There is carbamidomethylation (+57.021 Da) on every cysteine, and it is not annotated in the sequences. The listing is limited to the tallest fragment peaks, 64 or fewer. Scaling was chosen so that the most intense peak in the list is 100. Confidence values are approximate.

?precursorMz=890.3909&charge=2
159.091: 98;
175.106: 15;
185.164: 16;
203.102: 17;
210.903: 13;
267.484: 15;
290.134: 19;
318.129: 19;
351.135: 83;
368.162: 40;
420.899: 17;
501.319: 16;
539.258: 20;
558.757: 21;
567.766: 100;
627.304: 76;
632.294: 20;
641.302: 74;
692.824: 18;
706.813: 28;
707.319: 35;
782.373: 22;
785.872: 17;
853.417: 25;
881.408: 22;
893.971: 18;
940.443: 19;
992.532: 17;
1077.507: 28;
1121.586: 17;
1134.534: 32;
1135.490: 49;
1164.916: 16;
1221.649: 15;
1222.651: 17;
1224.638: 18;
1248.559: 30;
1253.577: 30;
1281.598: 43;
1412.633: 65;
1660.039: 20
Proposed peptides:
* TTEEALHASHGFMWY (confidence 99%)
Mods: none; Calculated monoisotopic mass: 1778.7723 Da; Share of listed intensity explained: 72%; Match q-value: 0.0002; Taxon: Homo sapiens; Residues whose order the peaks leave open: E3-A5, W14-Y15
Matched peaks:
159.09,immonium W
175.11,a(2)
203.10,b(2)
290.13,internal MW-28
318.13,internal MW
368.16,y(2)
539.26,b(10)^2
558.76,b(11)-18^2
567.77,b(11)^2
627.30,b(6)-18
632.29,b(12)-18^2
641.30,b(12)^2
706.81,b(13)^2
707.32,b(13)^2 M+1
782.37,b(7)
853.42,b(8)
881.41,p-18^2
940.44,b(9)
1077.51,b(10)
1134.53,b(11)
1135.49,y(9)
1248.56,y(10)
1281.60,b(12)
1412.63,b(13)

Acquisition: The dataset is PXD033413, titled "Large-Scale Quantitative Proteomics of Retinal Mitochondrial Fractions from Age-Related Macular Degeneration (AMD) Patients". The sample was obtained from Homo sapiens. Conditions of this sample: material: retinal pigment epithelium, organelle-enriched fraction; clinical group: early AMD (Minnesota Grading System stage 2). The peptides come from proteins digested with trypsin. Analysis was carried out on Orbitrap Fusion Lumos.